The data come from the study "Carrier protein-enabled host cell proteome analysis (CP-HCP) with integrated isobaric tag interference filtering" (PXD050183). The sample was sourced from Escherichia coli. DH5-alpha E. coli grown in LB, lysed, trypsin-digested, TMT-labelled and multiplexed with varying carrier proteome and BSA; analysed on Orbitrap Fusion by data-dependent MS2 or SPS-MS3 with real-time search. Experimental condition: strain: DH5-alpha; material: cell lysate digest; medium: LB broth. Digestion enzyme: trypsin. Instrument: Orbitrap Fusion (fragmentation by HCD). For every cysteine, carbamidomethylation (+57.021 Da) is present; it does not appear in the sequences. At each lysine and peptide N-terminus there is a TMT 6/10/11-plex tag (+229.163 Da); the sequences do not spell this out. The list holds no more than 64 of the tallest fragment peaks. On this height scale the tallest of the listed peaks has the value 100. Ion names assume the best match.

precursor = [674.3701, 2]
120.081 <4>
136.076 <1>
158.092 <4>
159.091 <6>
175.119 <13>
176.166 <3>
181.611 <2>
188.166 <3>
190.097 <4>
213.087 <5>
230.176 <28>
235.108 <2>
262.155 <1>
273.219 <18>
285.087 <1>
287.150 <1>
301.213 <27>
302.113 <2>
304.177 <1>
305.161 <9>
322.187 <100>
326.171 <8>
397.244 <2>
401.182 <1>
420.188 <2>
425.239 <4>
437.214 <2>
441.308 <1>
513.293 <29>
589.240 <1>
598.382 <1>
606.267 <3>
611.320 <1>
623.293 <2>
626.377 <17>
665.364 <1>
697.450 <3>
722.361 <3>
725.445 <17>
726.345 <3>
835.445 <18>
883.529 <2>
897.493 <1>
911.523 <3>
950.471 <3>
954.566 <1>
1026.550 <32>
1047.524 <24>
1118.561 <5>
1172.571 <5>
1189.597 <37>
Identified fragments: 175.119 is y_1+ +R, 322.187 is y_2+ +F, 437.214 is y_3+ +D, 623.293 is y_4+ +W, 722.361 is y_5+ +V, 835.445 is y_6+ +I, 950.471 is y_7+ +D, 1047.524 is y_8+ +P, 626.377 is b_4+, 725.445 is b_5+ +V, 911.523 is b_6+ +W, 1026.550 is b_7+ +D, 158.092 is y_1-NH3+, 304.177 is y_2-H2O+, 305.161 is y_2-NH3+, 420.188 is y_3-NH3+, 606.267 is y_4-NH3+, 883.529 is a_6+, 665.364 is precursor-H2O++, 213.087 is int. PD, 302.113 is int. WD, 326.171 is int. PDI, 401.182 is int. VWD, 425.239 is int. PDIV, 611.320 is int. PDIVW, 726.345 is int. PDIVWD, 120.081 is immonium F, 159.091 is immonium W
Assignment: APDIVWDFR (confident)
Modified residues: only the fixed ones
Elemental formula: C61[13C]4H95N14[15N]O16
Calculated monoisotopic mass: 1346.7186 Da
Precursor mass error: +5.2 ppm
Precursor neutral mass: 1346.726 Da
Peptide ends: one end was not made by the enzyme